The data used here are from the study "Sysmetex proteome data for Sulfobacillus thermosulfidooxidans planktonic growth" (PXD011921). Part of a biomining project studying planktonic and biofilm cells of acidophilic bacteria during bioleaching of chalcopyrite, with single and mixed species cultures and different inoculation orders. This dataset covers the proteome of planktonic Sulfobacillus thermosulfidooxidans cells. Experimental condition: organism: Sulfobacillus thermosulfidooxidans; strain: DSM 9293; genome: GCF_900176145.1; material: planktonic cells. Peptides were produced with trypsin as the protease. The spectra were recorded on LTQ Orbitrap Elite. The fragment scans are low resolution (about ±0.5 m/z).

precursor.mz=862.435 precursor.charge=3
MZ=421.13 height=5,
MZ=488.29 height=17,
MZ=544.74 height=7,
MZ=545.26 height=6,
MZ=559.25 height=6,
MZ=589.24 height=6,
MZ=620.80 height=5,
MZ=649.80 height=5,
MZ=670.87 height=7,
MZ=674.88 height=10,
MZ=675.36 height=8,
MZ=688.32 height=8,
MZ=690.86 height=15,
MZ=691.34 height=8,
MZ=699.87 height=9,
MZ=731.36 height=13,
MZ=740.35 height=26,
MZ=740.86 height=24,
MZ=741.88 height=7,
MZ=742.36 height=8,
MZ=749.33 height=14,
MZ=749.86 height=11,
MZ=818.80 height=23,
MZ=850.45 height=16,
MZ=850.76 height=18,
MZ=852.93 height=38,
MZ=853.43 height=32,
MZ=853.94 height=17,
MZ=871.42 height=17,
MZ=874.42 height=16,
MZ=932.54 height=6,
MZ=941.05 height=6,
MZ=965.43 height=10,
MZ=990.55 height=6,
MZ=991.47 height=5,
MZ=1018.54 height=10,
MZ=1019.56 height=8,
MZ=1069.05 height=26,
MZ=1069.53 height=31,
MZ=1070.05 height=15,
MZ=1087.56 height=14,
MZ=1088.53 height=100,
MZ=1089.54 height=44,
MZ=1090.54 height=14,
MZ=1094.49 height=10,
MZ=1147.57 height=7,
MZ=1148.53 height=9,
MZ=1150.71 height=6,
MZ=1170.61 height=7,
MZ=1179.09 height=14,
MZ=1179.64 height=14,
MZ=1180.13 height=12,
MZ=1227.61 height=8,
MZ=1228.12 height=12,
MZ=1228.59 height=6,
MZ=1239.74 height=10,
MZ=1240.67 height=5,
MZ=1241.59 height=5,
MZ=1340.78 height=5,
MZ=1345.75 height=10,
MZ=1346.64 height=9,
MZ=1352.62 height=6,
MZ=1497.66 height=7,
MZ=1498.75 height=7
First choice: MPGYGTVNLGLHGTVPMQ(deam)GSVPMLK
Probability: 0.95
Next best: none in contention
Modifications: deamidation on Q18 | Formula: C114H185N29O33S3 | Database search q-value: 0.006 | Measured neutral mass: 2584.283 Da
Annotation:
* 1088.53 = y10
* 1089.54 = y10 iso1
* 1069.53 = y21^2
* 740.35 = b15-H2O^2
* 818.80 = y24^3 or y16-NH3^2
* 488.29 = y4
* 874.42 = y17-H2O^2
* 690.86 = b14-H2O^2
* 1179.09 = y23^2
* 749.33 = b15^2
* 731.36 = y7
* 1228.12 = y24^2
* 1345.75 = y13
* 699.87 = b14^2
* 1346.64 = y13 iso1
* 742.36 = y14^2
* 1498.75 = b15 iso1
* 544.74 = y10^2
* 1497.66 = b15
* 1150.71 = y22^2
* 589.24 = b6-H2O
* 421.13 = a4
* 620.80 = b12^2